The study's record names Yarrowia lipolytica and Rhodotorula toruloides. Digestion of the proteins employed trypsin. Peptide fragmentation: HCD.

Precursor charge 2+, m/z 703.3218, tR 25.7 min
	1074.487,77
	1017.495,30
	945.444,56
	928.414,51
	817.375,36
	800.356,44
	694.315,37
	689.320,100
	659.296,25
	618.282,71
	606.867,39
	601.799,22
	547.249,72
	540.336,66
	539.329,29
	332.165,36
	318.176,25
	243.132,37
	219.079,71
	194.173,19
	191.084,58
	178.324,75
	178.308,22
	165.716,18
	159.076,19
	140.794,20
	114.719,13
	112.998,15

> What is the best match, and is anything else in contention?
SMLEQQAAGGN(+0.98)GGGK (good, 95%)

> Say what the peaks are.
318.176 (y4); 547.249 (y7); 618.282 (y8); 689.320 (y9); 817.375 (y10); 945.444 (y11); 1074.487 (y12); 219.079 (b2); 332.165 (b3); 800.356 (y10-NH3); 928.414 (y11-NH3); 191.084 (a2); 694.315 (parent-H2O 2+); 243.132 (internal-LE)

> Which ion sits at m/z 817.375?
What appears at m/z 817.375 is y10, namely the last 10 residues (QAAGGNGGGK), charge 1+.

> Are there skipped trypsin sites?
No missed sites.

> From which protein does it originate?
Cell division control protein Cdc45 (Rt10032_c06g2658, A0A511KE37, Rhodotorula toruloides), residues 646 to 660 (shared; other genes: 2).